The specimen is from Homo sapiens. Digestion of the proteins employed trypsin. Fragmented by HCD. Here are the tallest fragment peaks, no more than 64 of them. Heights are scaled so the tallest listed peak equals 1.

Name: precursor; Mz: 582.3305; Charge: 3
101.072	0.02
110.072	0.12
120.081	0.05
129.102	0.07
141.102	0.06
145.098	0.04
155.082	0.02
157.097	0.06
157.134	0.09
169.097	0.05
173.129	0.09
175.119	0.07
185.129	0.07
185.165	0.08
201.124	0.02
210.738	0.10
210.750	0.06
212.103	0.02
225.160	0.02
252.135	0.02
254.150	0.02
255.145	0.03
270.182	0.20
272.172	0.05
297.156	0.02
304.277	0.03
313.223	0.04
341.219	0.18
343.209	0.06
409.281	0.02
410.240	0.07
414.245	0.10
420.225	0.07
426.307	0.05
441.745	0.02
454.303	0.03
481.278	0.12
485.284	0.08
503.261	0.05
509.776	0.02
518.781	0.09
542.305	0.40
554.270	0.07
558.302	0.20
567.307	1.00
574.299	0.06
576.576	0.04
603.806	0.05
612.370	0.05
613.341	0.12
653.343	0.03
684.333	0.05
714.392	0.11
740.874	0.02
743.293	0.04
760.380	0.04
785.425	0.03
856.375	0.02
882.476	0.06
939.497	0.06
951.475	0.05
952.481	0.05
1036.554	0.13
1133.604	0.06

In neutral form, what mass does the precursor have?
It comes to 1743.970 Da, via (m/z − 1.00728) × 3.

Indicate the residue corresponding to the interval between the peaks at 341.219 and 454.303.
Gap 113.084: leucine or isoleucine (L/I), residue mass 113.084.

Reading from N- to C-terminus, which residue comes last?
R, that is, arginine.

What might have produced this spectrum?
GVLALSAPPGPATAGAAAPR (very high)

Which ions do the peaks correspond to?
a2: 129.102
internal AP-CO: 141.102
internal PG: 155.082
b2: 157.097
internal LA-CO: 157.134
internal AP: 169.097
internal LS-CO: 173.129
y1: 175.119
internal LA: 185.129
internal LS: 201.124
internal PPG: 252.135
y2-NH3: 255.145
b3: 270.182
y2: 272.172
a4: 313.223
b4: 341.219
y3: 343.209
y4: 414.245
internal PPGPA: 420.225
a5: 426.307
y10++: 441.745
b5: 454.303
y5: 485.284
y12-H2O++: 509.776
y12++: 518.781
y6: 542.305
y13-H2O++: 558.302
y13++: 567.307
b7: 612.370
y7: 613.341
y8: 714.392
y9: 785.425
y10: 882.476
y11: 939.497
y12: 1036.554
y13: 1133.604

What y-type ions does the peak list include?
y1, y2, y3, y4, y5, y6, y7, y8, y9, y10, y11, y12 and y13.